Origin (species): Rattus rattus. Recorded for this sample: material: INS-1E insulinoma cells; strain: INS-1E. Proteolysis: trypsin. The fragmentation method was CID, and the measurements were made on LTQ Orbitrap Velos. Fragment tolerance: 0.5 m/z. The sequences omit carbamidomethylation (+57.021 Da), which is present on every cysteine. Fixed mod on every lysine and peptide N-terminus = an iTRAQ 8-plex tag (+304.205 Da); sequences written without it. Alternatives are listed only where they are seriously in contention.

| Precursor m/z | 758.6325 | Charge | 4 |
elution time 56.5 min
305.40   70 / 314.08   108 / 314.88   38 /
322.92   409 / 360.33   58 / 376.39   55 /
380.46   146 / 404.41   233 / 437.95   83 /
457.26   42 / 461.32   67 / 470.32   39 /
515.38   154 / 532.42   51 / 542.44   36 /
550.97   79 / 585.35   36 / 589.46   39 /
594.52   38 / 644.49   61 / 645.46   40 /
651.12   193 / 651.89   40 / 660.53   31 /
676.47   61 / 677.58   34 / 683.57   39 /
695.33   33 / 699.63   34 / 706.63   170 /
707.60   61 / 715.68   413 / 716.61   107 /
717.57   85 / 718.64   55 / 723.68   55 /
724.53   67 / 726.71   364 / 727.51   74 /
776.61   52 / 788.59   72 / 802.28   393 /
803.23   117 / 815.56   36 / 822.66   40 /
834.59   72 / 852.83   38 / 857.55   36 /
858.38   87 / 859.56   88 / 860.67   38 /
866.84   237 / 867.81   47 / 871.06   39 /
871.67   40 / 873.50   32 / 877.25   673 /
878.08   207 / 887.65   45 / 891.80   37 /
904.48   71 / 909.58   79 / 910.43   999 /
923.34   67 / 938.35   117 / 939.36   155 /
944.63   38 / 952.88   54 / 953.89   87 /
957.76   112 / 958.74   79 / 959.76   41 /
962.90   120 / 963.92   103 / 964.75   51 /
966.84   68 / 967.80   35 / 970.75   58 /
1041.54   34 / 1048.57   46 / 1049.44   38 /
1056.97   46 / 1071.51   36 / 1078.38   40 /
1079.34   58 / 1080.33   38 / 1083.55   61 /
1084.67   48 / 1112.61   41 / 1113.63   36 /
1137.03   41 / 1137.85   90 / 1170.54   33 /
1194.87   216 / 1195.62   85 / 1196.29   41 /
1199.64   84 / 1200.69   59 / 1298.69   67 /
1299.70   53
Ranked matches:
#1 VGAGAGAAPFREVDEISPEDDQRANR | 0.99
Formula: C120[13C]7H203N40[15N]O45
Theoretical neutral mass: 3030.5062 Da
Bonds covered: 13 of 25
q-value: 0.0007
Protein match: RNA-binding protein 15 (Rbm15, M0R3Z8)
Position in protein: 348-373
Precursor neutral mass: 3030.501 Da
Residues whose order the peaks leave open: G6-A7, P9-D14, I16-E19, Q22-R23, A24-R26
Matched peaks:
877.25	y25³⁺
715.68	y12²⁺
322.92	y5²⁺
802.28	b14²⁺
866.84	b15²⁺
404.41	b1
1194.87	b21²⁺
651.12	y11²⁺
380.46	y6²⁺
957.76	b17-H2O²⁺
859.56	b8
437.95	y7²⁺
788.59	b7
461.32	b2
644.49	y5
360.33	y3
376.39	a1
532.42	b3
589.46	b4
860.67	b8 isotope
660.53	b5